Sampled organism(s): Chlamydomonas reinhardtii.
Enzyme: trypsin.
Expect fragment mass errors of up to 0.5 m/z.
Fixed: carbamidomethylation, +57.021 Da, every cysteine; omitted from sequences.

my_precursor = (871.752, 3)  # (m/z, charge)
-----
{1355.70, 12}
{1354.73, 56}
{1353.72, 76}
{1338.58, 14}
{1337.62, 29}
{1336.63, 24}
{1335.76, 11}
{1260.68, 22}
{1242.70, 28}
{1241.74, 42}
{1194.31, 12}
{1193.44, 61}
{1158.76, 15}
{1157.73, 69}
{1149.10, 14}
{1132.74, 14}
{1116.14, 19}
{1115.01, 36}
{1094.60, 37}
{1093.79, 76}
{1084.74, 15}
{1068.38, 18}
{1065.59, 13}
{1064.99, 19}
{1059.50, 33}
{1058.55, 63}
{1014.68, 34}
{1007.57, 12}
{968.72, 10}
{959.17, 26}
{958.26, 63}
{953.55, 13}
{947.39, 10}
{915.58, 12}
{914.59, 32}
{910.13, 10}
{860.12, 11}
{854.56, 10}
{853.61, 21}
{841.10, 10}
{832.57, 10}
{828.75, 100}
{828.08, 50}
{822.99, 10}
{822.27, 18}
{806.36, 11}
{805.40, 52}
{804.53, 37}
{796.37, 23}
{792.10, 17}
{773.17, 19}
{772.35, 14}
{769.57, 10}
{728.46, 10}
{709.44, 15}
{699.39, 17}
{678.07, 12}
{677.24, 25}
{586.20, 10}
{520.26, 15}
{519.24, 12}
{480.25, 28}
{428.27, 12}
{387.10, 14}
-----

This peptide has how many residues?
24 residues long.

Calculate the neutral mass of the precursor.
Multiplying (m/z − 1.00728) by 3 gives a neutral mass of 2612.234 Da.

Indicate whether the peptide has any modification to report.
The answer is no.

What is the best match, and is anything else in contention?
1. MPAQGTLSGDSSKPVVWYNDASFR | 99%

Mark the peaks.
y4+ 480.25, y6+ 709.44, y8+ 1058.55, y11+ 1353.72, y14++ 828.75, y16++ 914.59, y17++ 958.26, y18++ 1014.68, y19++ 1064.99, y20++ 1093.79, y22++ 1193.44, y23++ 1241.74, b4+ 428.27, b6+ 586.20, b7+ 699.39, b13+ 1260.68, y11-H2O+ 1335.76, y20-H2O++ 1084.74, b16-H2O++ 769.57, y21++ or y9+ 1157.73, y8+ 13C 1059.50, y11+ 13C 1354.73

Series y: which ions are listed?
y4, y6, y8, y11, y14, y16, y17, y18, y19, y20, y22 and y23.

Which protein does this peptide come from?
Pherophorin domain-containing protein (CHLRE_08g364950v5, A0A2K3DGV5), residues 363 to 386 (not unique: other genes encoding it, 9).

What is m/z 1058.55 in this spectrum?
The peak at m/z 1058.55 comes from y8+, that is, the last 8 residues (WYNDASFR), charge 1+.

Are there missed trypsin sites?
No missed sites.